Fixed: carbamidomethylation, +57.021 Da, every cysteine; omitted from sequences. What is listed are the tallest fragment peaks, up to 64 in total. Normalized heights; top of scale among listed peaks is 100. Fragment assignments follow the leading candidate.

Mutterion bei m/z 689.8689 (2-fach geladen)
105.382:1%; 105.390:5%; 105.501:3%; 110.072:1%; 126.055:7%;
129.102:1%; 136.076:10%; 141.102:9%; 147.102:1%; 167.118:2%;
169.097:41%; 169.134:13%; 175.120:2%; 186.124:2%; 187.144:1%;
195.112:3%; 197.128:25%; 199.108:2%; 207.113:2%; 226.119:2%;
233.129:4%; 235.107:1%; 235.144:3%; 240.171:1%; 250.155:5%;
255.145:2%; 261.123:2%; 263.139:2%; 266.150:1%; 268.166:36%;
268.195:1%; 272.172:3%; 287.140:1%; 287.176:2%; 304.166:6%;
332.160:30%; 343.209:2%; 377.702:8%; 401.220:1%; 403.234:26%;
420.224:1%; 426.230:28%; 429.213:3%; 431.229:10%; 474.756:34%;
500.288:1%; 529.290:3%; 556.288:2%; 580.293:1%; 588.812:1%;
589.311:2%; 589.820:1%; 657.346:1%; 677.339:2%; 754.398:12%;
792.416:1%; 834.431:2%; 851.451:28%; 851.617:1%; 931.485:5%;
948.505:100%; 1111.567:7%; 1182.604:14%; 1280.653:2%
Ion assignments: 175.120 y1 +R | 272.172 y2 +P | 343.209 y3 +A | 529.290 y4 +W | 657.346 y5 +Q | 754.398 y6 +P | 377.702 y6++ | 851.451 y7 +P | 426.230 y7++ | 948.505 y8 +P | 474.756 y8++ | 1111.567 y9 +Y | 556.288 y9++ | 1182.604 y10 +A | 197.128 b2 +VP | 268.166 b3 +A | 431.229 b4 +Y | 255.145 y2-NH3 | 834.431 y7-NH3 | 931.485 y8-NH3 | 250.155 b3-H2O | 169.134 a2 | 240.171 a3 | 403.234 a4 | 141.102 internal-PA-CO | 167.118 internal-PP-CO | 169.097 internal-PA | 195.112 internal-PP | 207.113 internal-AY-CO | 226.119 internal-PQ | 233.129 internal-YP-CO | 235.107 internal-AY | 261.123 internal-YP | 332.160 internal-PAY | 420.224 internal-PPPQ | 429.213 internal-PAYP | 677.339 internal-PPPQWA | 136.076 immonium Y
Assignment: VPAYPPPQWAPR
Probability correct: 99%
Alternatives: none found
Cleavages seen: 10 of 11
Protein match: non-specific serine/threonine protein kinase (CHLRE_12g560350v5, A0A2K3D5H6)
Species: Chlamydomonas reinhardtii
Measured neutral mass: 1377.723 Da
Order not fixed by the main ion series: V1-P2

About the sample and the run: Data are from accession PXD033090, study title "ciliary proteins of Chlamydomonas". Derived from Chlamydomonas reinhardtii. Digestion was done with trypsin. Instrument: Q Exactive HF; fragmentation: HCD.